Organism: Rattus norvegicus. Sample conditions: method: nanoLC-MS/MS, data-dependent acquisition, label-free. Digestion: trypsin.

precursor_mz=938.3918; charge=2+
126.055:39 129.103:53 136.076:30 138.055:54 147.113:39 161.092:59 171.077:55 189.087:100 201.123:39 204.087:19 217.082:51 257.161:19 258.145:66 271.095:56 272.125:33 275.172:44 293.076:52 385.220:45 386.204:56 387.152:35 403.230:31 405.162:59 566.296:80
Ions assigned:
mz,ion
129.10,y(1)-H2O
136.08,Y immonium
147.11,y(1)
161.09,a(2)
171.08,b(2)-H2O
189.09,b(2)
217.08,internal-TD
257.16,y(2)-H2O
258.15,y(2)-NH3
272.13,b(3)-H2O
275.17,y(2)
385.22,y(3)-H2O
386.20,y(3)-NH3
387.15,b(4)-H2O
403.23,y(3)
405.16,b(4)
566.30,y(4)
Best hit: TSTDIDDDM[+15.9949]NWYQQK (fairly confident)
Mods: oxidation on M9
Error: +3.3 ppm
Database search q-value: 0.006
Taxon: Rattus norvegicus
Observed mass: 1874.769 Da